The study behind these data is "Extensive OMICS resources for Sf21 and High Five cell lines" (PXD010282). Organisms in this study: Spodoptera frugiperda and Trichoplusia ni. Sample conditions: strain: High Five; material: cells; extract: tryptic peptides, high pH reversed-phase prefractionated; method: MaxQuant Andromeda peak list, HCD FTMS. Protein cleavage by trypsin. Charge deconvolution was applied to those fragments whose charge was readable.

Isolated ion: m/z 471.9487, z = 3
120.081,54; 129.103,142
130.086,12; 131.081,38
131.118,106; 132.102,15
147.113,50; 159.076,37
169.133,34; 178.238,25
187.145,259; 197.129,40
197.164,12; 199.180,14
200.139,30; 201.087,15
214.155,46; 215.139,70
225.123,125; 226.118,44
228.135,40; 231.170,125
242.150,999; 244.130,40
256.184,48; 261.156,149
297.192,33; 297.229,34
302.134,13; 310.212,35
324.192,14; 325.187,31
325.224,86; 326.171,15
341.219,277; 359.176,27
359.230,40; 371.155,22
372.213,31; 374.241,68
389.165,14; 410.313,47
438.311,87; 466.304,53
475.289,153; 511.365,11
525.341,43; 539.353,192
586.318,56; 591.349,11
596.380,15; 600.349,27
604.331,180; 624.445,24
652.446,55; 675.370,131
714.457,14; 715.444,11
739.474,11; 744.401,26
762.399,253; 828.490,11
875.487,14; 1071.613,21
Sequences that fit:
1. TIKPVLSAETLNK - 0.99
Modifications: none | Formula: C63H112N16O20 | Mass error: +0.3 ppm | Species: Trichoplusia ni | Neutral mass: 1412.824 Da
Assignments: y(1)-H2O at 129.103, y(1)-NH3 at 130.086, y(2) 2+ at 131.081, y(1) at 147.113, internal-SA at 159.076, a(2) at 187.145, b(2)-H2O at 197.129, internal-LN-CO at 200.139, internal-AE at 201.087, b(2) at 215.139, internal-LN at 228.135, y(2)-NH3 at 244.130, y(2) at 261.156, internal-AET at 302.134, internal-PVL at 310.212, b(3)-H2O at 325.224, y(3) at 374.241, internal-SAET at 389.165, internal-IKPV at 438.311, y(4) at 475.289, a(5) at 511.365, b(5) at 539.353, y(5)-H2O at 586.318, y(11)-H2O 2+ at 591.349, y(11) 2+ at 600.349, y(5) at 604.331, a(6) at 624.445, b(6) at 652.446, y(6) at 675.370, b(7) at 739.474, y(7) at 762.399, y(8) at 875.487, y(10) at 1071.613